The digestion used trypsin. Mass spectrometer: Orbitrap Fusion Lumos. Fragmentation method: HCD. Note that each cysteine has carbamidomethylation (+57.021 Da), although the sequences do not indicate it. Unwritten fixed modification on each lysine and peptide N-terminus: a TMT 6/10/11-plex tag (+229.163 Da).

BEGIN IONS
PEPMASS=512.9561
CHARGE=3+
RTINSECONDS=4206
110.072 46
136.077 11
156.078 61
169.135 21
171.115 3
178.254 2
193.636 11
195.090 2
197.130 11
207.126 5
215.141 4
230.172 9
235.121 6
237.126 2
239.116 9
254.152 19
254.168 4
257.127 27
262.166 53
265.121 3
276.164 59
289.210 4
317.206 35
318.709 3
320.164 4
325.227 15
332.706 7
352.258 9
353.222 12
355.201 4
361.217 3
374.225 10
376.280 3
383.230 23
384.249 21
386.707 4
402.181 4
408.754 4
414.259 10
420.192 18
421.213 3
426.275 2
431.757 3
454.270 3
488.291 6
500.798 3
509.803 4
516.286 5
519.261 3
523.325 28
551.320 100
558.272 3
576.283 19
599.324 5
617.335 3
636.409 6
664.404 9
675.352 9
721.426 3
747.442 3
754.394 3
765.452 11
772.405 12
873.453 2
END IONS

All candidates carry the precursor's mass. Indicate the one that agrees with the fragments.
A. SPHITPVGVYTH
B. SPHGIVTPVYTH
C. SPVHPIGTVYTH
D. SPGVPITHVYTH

Answer: A

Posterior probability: 99%
Fragment assignments:
m/z 110.072: immonium H
m/z 136.077: immonium Y
m/z 156.078: y1
m/z 169.135: int. PV-CO
m/z 197.130: int. PV
m/z 207.126: int. PH-CO
m/z 215.141: int. IT
m/z 230.172: intact tag
m/z 235.121: int. PH
m/z 237.126: int. YT-CO
m/z 239.116: y2-H2O
m/z 254.152: int. PVG
m/z 257.127: y2
m/z 265.121: int. YT
m/z 276.164: b3++
m/z 289.210: a1
m/z 317.206: b1
m/z 320.164: int. GVY
m/z 332.706: b4++
m/z 353.222: int. PVGV
m/z 355.201: int. TPVG
m/z 374.225: b5-H2O++
m/z 383.230: b5++
m/z 386.707: y7++
m/z 402.181: y3-H2O
m/z 414.259: b2
m/z 420.192: y3
m/z 421.213: int. GVYT
m/z 431.757: b6++
m/z 500.798: b8-H2O++
m/z 509.803: b8++
m/z 516.286: int. PVGVY
m/z 519.261: y4
m/z 523.325: a3
m/z 551.320: b3
m/z 558.272: y5-H2O
m/z 576.283: y5
m/z 617.335: int. PVGVYT
m/z 636.409: a4
m/z 664.404: b4
m/z 675.352: y6
m/z 747.442: b5-H2O
m/z 754.394: y7-H2O
m/z 765.452: b5
m/z 772.405: y7
m/z 873.453: y8